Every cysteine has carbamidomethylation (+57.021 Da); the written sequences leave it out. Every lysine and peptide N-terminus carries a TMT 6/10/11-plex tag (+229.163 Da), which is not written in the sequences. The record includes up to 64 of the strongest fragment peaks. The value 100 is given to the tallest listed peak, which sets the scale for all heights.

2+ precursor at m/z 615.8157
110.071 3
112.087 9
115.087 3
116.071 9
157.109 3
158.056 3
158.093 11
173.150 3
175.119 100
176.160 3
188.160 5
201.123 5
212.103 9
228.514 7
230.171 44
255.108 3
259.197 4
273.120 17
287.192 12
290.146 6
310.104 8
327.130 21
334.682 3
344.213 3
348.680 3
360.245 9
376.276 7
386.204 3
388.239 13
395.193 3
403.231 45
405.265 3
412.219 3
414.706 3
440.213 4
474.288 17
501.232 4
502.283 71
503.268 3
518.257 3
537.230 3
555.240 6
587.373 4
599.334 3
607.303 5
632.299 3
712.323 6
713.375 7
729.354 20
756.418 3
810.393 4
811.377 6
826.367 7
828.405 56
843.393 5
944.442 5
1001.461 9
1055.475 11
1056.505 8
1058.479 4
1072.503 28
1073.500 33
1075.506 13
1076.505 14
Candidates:
1) GTNPNDIDR (confidence 99%)
Mass error: -2.8 ppm
Intensity explained: 73%
Backbone bonds with an ion: 8 of 8
Source protein: Carbamoyl phosphate synthase arginine-specific large chain (CPA2, P03965)
Species: Saccharomyces cerevisiae
Neutral mass: 1229.617 Da
Peptide ends: one end was not made by the enzyme
Ions assigned: 112.087 R-NH3 immonium, 157.109 y1-H2O, 158.093 y1-NH3, 175.119 y1, 212.103 internal NP, 230.171 intact tag, 259.197 a1, 273.120 y2-NH3, 287.192 b1, 290.146 y2, 327.130 internal PND, 360.245 a2, 386.204 y3-NH3, 388.239 b2, 403.231 y3, 440.213 internal PNDI, 474.288 a3, 501.232 y4-NH3, 502.283 b3, 518.257 y4, 555.240 internal PNDID, 599.334 b4, 607.303 precursor-NH3 2+, 632.299 y5, 712.323 y6-NH3, 713.375 b5, 729.354 y6, 810.393 b6-H2O, 811.377 b6-NH3, 826.367 y7-NH3, 828.405 b6, 843.393 y7, 944.442 y8, 1056.505 b8

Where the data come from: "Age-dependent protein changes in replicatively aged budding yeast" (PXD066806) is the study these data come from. Source species: Saccharomyces cerevisiae. Sample details: strain: BY4743 (diploid); material: isolated nuclei. The proteins had been digested by trypsin. Note that the instrument was Q Exactive.